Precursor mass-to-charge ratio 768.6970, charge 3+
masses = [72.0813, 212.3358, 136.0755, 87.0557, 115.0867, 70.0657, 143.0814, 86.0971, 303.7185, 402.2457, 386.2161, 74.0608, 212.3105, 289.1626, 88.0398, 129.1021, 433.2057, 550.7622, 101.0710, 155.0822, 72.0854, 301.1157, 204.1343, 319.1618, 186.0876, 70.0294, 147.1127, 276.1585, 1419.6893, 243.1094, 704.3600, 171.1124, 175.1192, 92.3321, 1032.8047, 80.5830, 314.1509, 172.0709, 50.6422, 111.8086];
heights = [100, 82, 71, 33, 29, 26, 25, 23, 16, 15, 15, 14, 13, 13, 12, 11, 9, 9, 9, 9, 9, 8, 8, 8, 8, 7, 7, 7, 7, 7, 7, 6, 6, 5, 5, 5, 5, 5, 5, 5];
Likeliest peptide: AANGQDLSNYVAPGYTYDKEK 0.90
Molecular formula: C101H150N26O36 | Explained intensity: 64% | Precursor neutral mass: 2303.069 Da | Stretches of unproven order: N3-G4, Q5-A12, P13-K19
Labelled peaks:
- y1, 147.1127
- y1(2+), 74.0608
- y2, 276.1585
- y9(2+), 550.7622
- b2, 143.0814
- b4, 314.1509
- y1-H2O, 129.1021
- a2, 115.0867
- internal PG, 155.0822
- internal VA, 171.1124
- internal NG, 172.0709
- internal AN, 186.0876
- internal ANG, 243.1094
- internal GQD, 301.1157
- P immonium, 70.0657
- V immonium, 72.0813
- L/I immonium, 86.0971
- N immonium, 87.0557
- D immonium, 88.0398
- Q immonium, 101.0710
- Y immonium, 136.0755

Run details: This one is from Fructobacillus tropaeoli. Experimental condition: strain: CRL 2034; material: cell-free extract; medium: MRSf; time: 24 h growth; extract: size-exclusion chromatography selenium peak fraction, trypsin digest. The enzyme used for digestion was trypsin. Note that the data were acquired on Q Exactive HF with HCD fragmentation.